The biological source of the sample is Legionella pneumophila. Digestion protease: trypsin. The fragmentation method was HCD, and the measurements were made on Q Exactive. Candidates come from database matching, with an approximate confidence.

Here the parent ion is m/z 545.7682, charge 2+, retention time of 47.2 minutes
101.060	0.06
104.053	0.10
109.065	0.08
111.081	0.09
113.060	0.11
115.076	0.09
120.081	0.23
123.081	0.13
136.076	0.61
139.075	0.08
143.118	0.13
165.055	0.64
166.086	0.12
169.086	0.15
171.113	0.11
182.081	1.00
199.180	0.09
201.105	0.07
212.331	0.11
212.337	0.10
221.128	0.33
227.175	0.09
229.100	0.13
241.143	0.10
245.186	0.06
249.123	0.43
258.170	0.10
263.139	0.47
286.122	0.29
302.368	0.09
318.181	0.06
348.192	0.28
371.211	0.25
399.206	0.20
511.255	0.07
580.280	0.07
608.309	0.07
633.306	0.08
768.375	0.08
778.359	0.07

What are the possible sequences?
TFVYPMGIY (confidence 99%)

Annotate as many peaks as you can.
{"104.053": "immonium M", "120.081": "immonium F", "136.076": "immonium Y", "143.118": "internal-GI-CO", "171.113": "internal-GI", "182.081": "y1+", "201.105": "internal-PM-CO", "221.128": "a2+", "229.100": "internal-PM", "249.123": "b2+", "263.139": "internal-VY", "286.122": "internal-PMG", "348.192": "b3+", "399.206": "internal-PMGI", "511.255": "b4+", "580.280": "y5+", "608.309": "b5+", "778.359": "b7-H2O+"}

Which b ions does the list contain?
b2, b3, b4 and b5.

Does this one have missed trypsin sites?
Missed cleavages: none.

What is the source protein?
MetQ/NlpA family lipoprotein (C3928_09225, A0A2S6EYH5), residues 105 to 113; number of other genes with the same peptide: 4.